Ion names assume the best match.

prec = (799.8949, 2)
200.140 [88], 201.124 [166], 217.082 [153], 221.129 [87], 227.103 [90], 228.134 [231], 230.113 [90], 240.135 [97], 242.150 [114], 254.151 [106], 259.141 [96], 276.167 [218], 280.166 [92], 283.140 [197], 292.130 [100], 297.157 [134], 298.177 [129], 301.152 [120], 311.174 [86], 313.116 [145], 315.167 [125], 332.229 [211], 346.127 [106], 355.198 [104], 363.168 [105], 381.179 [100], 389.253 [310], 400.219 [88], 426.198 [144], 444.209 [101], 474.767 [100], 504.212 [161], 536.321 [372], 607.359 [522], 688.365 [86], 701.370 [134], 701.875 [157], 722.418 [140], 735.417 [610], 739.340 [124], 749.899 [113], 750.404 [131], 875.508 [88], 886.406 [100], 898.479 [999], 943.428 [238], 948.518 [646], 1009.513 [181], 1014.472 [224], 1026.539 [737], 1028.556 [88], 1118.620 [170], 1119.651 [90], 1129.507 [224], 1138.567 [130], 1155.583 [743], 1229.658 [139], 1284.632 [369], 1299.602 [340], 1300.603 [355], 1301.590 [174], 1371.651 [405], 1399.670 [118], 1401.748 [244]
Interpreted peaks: y2 (276.167) | y3 (389.253) | y4 (536.321) | y5 (607.359) | y6 (735.417) | y7 (898.479) | y8 (1026.539) | y9 (1155.583) | y10 (1284.632) | y11 (1371.651) | b3 (228.134) | b4 (315.167) | b5 (444.209) | y2-17 (259.141) | y8-17 (1009.513) | y9-17 (1138.567) | b4-18 (297.157) | b5-18 (426.198) | a3 (200.140) | internal LS (201.124) | internal SE (217.082) | internal QY (292.130) | internal SEE (346.127) | internal YQA (363.168)
Peptide call: GGLSEEQYQAFLTR (almost certain, 99%)
Modified residues: none; Calculated monoisotopic mass: 1597.7736 Da; Error: +1.0 ppm; Matched intensity: 53%; Bond coverage: 10 of 13; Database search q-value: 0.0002; Protein match: 3-oxoacyl-[acyl-carrier-protein] reductase FabG-like (LOC113521981, A0A6J1X245); Taxon: Galleria mellonella; Measured neutral mass: 1597.775 Da

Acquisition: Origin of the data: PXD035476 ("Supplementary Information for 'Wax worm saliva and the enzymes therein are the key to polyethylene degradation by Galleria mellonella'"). The biological source of the sample is Galleria mellonella. Sample details: material: saliva; time: larva; medium: beeswax. Digestion protease: trypsin. Note that the instrument was Q Exactive HF.